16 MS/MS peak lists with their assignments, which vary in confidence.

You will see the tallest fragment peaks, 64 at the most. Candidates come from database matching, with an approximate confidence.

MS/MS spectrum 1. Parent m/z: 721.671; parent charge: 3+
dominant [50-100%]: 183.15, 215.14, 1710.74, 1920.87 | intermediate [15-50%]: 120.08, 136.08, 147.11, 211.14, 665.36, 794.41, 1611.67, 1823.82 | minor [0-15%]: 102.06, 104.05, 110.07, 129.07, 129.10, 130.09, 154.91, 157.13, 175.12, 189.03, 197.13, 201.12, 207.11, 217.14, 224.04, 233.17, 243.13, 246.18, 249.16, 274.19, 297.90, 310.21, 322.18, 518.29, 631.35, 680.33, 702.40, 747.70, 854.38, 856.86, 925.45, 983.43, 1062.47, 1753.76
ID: EIPIVGDDYVDMEFGSGAVK with a sodium ion in place of a proton (+21.982 Da); the site is not settled
Assignment confidence: probable, 90%
Assigned peaks: 183.15 = int. IP-CO, 1710.74 = y16, 215.14 = a2, 1920.87 = y18, 211.14 = int. IP, 1611.67 = y15, 136.08 = imm Y, 665.36 = y7, 1823.82 = y17, 120.08 = imm F, 147.11 = y1, 794.41 = y8, 104.05 = imm M, 518.29 = y6, 243.13 = b2, 102.06 = a1, 310.21 = int. PIV, 129.10 = y1-H2O, 925.45 = y9, 246.18 = y2, 129.07 = int. GA, 130.09 = y1-NH3

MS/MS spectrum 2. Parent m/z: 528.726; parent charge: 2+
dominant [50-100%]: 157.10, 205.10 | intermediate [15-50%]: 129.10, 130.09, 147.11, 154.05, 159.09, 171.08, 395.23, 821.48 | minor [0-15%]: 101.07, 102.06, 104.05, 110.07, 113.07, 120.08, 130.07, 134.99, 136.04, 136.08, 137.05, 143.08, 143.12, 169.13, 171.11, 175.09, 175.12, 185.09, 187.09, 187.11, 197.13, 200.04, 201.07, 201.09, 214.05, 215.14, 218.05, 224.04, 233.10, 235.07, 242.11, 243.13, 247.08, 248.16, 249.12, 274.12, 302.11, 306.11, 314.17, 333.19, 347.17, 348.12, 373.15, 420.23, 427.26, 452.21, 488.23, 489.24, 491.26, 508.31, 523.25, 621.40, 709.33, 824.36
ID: TMDW[Dioxidation]ASWK
Assignment confidence: uncertain, 60%
Next best: TMDWASW[Dioxidation]K - outside chance, 20%
The site of the modification is ambiguous.
Assigned peaks, taking the likeliest candidate: 205.10 = a2, 147.11 = y1, 129.10 = y1-H2O, 130.09 = y1-NH3, 159.09 = imm W, 824.36 = y6, 233.10 = b2, 104.05 = imm M, 709.33 = y5, 420.23 = y3, 333.19 = y2, 348.12 = b3, 491.26 = y4

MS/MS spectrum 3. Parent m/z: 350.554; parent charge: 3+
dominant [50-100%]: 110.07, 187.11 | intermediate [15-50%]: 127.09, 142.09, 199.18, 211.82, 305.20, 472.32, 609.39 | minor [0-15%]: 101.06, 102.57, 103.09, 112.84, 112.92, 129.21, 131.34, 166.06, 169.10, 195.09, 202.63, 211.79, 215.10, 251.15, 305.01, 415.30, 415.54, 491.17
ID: DVLIHGLIR[Methyl]
Assignment confidence: probable, 85%
Backbone bonds with an ion: 4 of 8; Residues whose order the peaks leave open: D1-V2, L7-R9
Assigned peaks: 187.11 = a2, 110.07 = imm H, 472.32 = y4, 609.39 = y5, 305.20 = y5^2, 251.15 = int. IH, 215.10 = b2, 195.09 = int. HG, 415.30 = y3

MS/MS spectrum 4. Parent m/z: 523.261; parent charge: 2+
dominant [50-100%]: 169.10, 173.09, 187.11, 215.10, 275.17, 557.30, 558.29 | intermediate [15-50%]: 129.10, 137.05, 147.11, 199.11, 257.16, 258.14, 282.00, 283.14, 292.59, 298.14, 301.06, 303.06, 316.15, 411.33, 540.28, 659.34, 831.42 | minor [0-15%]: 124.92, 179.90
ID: VDTATPAN[Deamidated]QK
Assignment confidence: secure, 98%
Backbone bonds with an ion: 6 of 9; Residues whose order the peaks leave open: V1-D2, P6-N8
Assigned peaks: 215.10 = b2, 558.29 = y5, 275.17 = y2, 187.11 = a2, 169.10 = int. PA, 173.09 = int. TA, 316.15 = b3, 258.14 = y2-NH3, 659.34 = y6, 298.14 = b3-H2O, 257.16 = y2-H2O, 831.42 = y8, 199.11 = int. TP, 129.10 = y1-H2O, 147.11 = y1

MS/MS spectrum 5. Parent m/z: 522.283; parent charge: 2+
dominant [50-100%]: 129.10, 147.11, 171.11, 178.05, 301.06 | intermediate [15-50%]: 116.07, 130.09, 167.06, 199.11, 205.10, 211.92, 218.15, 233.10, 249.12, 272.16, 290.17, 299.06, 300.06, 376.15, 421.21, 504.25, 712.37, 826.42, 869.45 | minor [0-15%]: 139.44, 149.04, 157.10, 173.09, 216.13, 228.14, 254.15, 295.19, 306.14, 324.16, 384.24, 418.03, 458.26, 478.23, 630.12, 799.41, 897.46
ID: LNRAE[Methyl]NNAK
Assignment confidence: favoured, 80%
Next best: LNR[Methyl]AENNAK - outside chance, 10%
The site of the modification is ambiguous.
Assigned peaks, taking the likeliest candidate: 129.10 = y1-H2O, 147.11 = y1, 130.09 = y1-NH3, 826.42 = b7, 218.15 = y2, 712.37 = b6, 897.46 = b8, 384.24 = b3, 799.41 = y7-NH3, 228.14 = b2

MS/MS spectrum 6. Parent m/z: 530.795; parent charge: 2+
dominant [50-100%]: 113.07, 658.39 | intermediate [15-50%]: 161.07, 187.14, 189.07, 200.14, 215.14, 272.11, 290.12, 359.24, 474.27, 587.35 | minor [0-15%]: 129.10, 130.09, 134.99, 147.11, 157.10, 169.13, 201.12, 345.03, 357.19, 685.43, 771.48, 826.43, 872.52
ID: GMTLAIDAVR[Methyl]
Assignment confidence: favoured, 75%
Next best: GMTLAID[Methyl]AVR - outside chance, 10%
The site of the modification is ambiguous.
Assigned peaks, taking the likeliest candidate: 658.39 = y6, 187.14 = int. TL-CO, 161.07 = a2, 189.07 = b2, 272.11 = b3-H2O, 587.35 = y5, 359.24 = y3, 474.27 = y4, 290.12 = b3, 215.14 = int. TL, 872.52 = y8, 771.48 = y7

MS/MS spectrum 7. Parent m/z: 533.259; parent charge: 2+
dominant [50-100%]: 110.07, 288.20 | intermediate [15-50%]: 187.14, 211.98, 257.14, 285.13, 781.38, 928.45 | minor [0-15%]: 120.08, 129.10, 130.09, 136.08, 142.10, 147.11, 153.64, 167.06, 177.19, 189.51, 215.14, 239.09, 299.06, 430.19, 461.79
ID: HFYTNDVR[Methyl]
Assignment confidence: uncertain, 40%
Assigned peaks: 110.07 = imm H, 288.20 = y2, 257.14 = a2, 285.13 = b2, 781.38 = y6, 928.45 = y7, 120.08 = imm F, 136.08 = imm Y, 430.19 = b3-H2O

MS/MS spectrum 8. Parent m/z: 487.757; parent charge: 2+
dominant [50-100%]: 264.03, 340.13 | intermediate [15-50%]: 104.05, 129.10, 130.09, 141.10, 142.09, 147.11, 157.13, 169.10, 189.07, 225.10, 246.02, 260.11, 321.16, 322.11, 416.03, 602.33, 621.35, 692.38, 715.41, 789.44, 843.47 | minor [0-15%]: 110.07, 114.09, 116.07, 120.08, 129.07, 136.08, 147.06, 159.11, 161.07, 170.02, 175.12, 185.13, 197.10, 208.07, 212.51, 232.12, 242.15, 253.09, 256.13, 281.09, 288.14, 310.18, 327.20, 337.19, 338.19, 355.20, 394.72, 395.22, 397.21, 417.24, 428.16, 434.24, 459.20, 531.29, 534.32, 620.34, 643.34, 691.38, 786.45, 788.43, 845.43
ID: MGALANE[Methyl]VR
Assignment confidence: probable, 85%
Backbone bonds with an ion: 7 of 8; Residues whose order the peaks leave open: E7-V8
Assigned peaks: 602.33 = y5, 189.07 = b2, 260.11 = b3, 843.47 = y8, 104.05 = imm M, 715.41 = y6, 531.29 = y4, 175.12 = y1, 786.45 = y7, 161.07 = a2, 417.24 = y3, 242.15 = int. GAL

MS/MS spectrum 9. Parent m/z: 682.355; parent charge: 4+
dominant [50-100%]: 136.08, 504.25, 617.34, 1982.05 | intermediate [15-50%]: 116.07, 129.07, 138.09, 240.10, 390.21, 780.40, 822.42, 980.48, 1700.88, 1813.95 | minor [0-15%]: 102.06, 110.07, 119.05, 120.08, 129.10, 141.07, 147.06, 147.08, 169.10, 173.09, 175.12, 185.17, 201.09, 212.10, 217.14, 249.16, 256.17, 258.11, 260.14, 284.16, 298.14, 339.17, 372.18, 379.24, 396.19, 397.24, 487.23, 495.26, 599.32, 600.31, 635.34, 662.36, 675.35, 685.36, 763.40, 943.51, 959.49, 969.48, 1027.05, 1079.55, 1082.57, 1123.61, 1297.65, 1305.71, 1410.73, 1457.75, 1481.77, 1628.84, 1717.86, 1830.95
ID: unassigned

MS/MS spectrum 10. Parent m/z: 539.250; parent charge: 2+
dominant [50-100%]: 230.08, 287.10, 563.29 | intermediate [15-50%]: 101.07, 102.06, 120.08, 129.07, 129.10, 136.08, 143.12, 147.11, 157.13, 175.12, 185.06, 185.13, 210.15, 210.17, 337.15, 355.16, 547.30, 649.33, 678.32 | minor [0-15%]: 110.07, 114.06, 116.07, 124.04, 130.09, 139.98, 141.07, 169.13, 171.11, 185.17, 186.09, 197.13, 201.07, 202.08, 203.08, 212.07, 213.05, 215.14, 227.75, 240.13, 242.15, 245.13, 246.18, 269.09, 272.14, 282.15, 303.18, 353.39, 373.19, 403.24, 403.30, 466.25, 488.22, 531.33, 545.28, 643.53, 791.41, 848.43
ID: DNGIDP[Oxidation]FGAR
Assignment confidence: favoured, 75%
Assigned peaks: 563.29 = y5, 230.08 = b2, 287.10 = b3, 175.12 = y1, 678.32 = y6, 120.08 = imm F, 202.08 = a2, 303.18 = y3, 213.05 = b2-NH3, 212.07 = b2-H2O, 791.41 = y7, 269.09 = b3-H2O, 848.43 = y8

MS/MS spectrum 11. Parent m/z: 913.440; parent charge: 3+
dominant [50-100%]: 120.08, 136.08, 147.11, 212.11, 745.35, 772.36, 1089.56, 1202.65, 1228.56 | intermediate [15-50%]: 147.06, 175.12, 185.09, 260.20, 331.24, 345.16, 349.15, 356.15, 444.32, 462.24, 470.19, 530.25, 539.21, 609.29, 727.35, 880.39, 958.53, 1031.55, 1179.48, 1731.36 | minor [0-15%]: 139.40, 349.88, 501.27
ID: LATDC[+71.0371]GIPEENC[+71.0371]FIMDNGEVLALK via the M+1 peak
Assignment confidence: probable, 85%
Assigned peaks: 1089.56 = y10, 120.08 = imm F, 745.35 = b7, 147.11 = y1, 1202.65 = y11, 958.53 = y9, 345.16 = int. C[+71.0371]GI, 356.15 = int. PEE, 331.24 = y3, 260.20 = y2, 470.19 = int. PEEN, 727.35 = b7-H2O, 444.32 = y4

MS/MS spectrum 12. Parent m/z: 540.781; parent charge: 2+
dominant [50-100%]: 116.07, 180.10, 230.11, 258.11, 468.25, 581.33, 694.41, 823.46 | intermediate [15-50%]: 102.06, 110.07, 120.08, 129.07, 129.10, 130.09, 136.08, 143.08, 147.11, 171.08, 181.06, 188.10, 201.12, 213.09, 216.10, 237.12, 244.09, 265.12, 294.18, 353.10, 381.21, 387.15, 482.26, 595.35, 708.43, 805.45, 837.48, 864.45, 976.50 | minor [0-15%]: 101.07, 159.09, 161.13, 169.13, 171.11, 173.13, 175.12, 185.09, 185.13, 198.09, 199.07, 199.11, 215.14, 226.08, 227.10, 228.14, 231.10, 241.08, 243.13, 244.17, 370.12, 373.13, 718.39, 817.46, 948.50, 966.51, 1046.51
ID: NE[Methyl]EILSSFK
Assignment confidence: probable, 90%
Backbone bonds with an ion: 8 of 8; Residues whose order the peaks leave open: none
Assigned peaks: 230.11 = a2, 823.46 = y7, 694.41 = y6, 581.33 = y5, 258.11 = b2, 468.25 = y4, 147.11 = y1, 129.10 = y1-H2O, 120.08 = imm F, 294.18 = y2, 387.15 = b3, 201.12 = int. LS, 102.06 = imm E, 130.09 = y1-NH3, 381.21 = y3, 805.45 = y7-H2O, 948.50 = y8-H2O, 243.13 = int. EI, 173.13 = int. LS-CO, 241.08 = b2-NH3, 966.51 = y8, 215.14 = int. EI-CO, 370.12 = b3-NH3

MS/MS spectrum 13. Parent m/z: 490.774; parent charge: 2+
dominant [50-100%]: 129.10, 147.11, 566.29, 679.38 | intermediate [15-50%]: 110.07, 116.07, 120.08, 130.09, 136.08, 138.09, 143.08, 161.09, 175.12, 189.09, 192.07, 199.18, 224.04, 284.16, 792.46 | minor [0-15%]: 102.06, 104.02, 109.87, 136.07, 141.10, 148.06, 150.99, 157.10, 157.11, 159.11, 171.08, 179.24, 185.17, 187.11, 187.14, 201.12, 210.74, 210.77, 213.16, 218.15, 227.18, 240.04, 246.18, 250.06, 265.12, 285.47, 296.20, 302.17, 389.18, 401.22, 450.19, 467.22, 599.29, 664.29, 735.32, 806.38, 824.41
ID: not identified

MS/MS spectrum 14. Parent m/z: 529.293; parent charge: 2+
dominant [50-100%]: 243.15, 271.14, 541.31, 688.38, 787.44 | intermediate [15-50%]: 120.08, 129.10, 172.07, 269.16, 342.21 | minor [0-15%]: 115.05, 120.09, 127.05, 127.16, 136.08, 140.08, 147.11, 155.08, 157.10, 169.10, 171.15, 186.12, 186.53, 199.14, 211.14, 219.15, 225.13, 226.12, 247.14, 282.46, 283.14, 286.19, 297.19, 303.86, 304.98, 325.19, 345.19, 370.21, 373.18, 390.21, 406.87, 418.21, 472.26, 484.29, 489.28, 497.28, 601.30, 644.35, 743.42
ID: GGGVVFGPTPR[Methyl]
Assignment confidence: probable, 90%
Backbone bonds with an ion: 7 of 10; Residues whose order the peaks leave open: P8-T9, P10-R11
Assigned peaks: 688.38 = y6, 243.15 = a4, 541.31 = y5, 787.44 = y7, 271.14 = b4, 129.10 = int. GV-CO, 342.21 = a5, 172.07 = b3, 120.08 = imm F, 269.16 = y2-NH3, 484.29 = y4, 286.19 = y2, 370.21 = b5, 219.15 = int. VF-CO, 171.15 = int. VV-CO, 247.14 = int. VF, 115.05 = b2, 199.14 = int. VV, 157.10 = int. GV, 155.08 = int. GP

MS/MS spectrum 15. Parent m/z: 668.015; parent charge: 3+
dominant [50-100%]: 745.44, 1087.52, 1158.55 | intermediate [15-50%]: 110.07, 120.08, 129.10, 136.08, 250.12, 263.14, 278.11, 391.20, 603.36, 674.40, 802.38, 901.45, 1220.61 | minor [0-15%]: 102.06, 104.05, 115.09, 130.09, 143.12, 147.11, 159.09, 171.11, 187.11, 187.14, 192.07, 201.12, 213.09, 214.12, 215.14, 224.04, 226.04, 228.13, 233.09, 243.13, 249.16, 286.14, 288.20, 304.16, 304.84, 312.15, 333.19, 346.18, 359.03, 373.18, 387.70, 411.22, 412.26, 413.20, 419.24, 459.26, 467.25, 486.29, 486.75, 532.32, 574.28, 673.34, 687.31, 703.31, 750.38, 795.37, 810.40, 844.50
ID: DLHEHAVVADAVAAALRPF
Assignment confidence: probable, 90%
Backbone bonds with an ion: 12 of 18; Termini: one end was not made by the enzyme; Residues whose order the peaks leave open: D1-A6, P18-F19
Assigned peaks: 1087.52 = b10, 745.44 = y7, 1158.55 = b11, 802.38 = b7, 674.40 = y6, 120.08 = imm F, 603.36 = y5, 901.45 = b8, 263.14 = y2, 110.07 = imm H, 143.12 = int. AV-CO, 703.31 = b6, 171.11 = int. AV, 532.32 = y4, 844.50 = y8, 286.14 = int. VAD, 102.06 = imm E, 201.12 = a2, 486.75 = b9^2, 419.24 = y3, 412.26 = int. AALR, 214.12 = int. AAA

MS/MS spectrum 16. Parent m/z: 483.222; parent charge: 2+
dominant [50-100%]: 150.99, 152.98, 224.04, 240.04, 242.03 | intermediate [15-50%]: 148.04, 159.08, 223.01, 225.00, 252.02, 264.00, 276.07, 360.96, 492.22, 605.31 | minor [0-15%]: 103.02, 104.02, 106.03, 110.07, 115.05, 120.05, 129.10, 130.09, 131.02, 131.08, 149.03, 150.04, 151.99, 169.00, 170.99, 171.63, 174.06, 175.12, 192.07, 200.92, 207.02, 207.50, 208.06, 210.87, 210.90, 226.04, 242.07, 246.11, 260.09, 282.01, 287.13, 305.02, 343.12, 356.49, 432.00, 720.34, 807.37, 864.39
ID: unknown

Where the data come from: The sample under study is from Bacillus subtilis subsp. subtilis str. 168. Digestion enzyme: trypsin. Which instrument? Q Exactive.